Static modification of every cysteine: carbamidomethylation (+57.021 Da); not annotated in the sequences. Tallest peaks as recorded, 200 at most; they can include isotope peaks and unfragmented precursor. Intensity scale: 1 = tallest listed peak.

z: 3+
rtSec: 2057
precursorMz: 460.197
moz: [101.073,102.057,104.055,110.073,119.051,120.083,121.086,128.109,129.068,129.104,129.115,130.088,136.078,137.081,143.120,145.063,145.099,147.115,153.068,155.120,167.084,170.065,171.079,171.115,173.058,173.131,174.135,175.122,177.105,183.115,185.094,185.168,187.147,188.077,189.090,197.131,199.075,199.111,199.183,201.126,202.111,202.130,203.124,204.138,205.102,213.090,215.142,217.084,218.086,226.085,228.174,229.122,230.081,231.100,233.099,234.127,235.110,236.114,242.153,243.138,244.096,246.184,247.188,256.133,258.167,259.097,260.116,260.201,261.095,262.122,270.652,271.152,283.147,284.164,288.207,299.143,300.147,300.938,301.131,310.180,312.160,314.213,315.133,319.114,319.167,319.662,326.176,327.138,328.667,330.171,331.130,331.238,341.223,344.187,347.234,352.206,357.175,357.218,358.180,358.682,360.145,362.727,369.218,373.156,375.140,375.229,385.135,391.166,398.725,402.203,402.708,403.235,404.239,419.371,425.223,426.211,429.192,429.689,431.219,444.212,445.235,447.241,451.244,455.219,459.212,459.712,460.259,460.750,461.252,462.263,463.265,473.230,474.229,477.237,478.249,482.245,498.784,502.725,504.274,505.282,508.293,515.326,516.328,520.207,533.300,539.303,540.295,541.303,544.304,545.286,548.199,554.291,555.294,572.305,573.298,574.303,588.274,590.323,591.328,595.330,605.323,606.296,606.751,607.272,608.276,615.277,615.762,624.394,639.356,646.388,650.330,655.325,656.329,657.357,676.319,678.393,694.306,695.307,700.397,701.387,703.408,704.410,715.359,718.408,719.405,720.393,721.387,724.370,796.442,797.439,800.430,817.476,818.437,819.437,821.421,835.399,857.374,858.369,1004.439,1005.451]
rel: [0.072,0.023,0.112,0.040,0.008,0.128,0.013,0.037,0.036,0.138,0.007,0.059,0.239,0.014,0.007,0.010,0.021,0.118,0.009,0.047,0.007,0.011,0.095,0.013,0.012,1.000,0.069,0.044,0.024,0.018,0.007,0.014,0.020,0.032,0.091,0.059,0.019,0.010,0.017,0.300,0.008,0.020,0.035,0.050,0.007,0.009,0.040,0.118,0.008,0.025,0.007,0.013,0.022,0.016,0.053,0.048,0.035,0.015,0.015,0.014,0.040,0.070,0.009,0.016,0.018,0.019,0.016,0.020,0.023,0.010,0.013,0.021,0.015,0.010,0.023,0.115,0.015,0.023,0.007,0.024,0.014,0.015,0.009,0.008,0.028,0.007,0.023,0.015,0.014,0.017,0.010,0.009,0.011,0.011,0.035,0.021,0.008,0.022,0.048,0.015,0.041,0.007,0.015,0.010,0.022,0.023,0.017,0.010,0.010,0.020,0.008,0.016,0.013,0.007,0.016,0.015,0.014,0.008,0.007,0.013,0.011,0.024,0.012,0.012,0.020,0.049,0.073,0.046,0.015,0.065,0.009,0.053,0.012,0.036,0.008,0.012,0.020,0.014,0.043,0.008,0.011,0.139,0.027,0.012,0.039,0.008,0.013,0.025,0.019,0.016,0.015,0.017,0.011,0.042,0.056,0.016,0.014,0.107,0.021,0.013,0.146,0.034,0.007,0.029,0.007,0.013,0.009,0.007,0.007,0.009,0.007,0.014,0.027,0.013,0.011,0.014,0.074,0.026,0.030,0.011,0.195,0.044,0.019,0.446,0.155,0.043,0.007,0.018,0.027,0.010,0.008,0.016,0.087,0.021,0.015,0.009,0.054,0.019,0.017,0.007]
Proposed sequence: MENFYSCHYK
Confidence: 99%
Not ruled out: none found
Modifications: only the fixed ones
Calculated monoisotopic mass: 1377.5482 Da
Intensity explained: 17%
Protein match: ATP-dependent helicase/deoxyribonuclease subunit B (addB, A0AAW8RCI4)
Measured neutral mass: 1377.569 Da
Order not shown by the fragments: M1-E2
Labelled peaks: y1 at 147.12, y2 at 310.18, y3 at 447.24, y4 at 607.27, y5 at 694.31, y6 at 857.37, y6++ at 429.19, y7 at 1004.44, y7++ at 502.73, b2 at 261.10, b3 at 375.14, y1-H2O at 129.10, y1-NH3 at 130.09, y9-NH3++ at 615.76, a2 at 233.10, imm. E at 102.06, imm. M at 104.06, imm. H at 110.07, imm. F at 120.08, imm. Y at 136.08, imm. F isotope at 121.09, imm. Y isotope at 137.08, y4 isotope at 608.28, y5 isotope at 695.31
Further peaks fit a co-eluting peptide: TVLTEEVK (2+, m/z 459.77): b2 at 201.13, y2 at 246.18, b3 at 314.21, y3 at 375.23, y4 at 504.27, b5 at 544.30, y5 at 605.32, y6 at 718.41, y7 at 817.48

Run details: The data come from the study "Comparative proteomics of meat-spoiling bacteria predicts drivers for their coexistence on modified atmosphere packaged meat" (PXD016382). Experimental condition: material: bacterial cells; medium: meat simulation medium; time: exponential growth phase. Proteins were proteolysed with trypsin. The mass spectrometer used was Q Exactive HF-X, with HCD as the fragmentation method.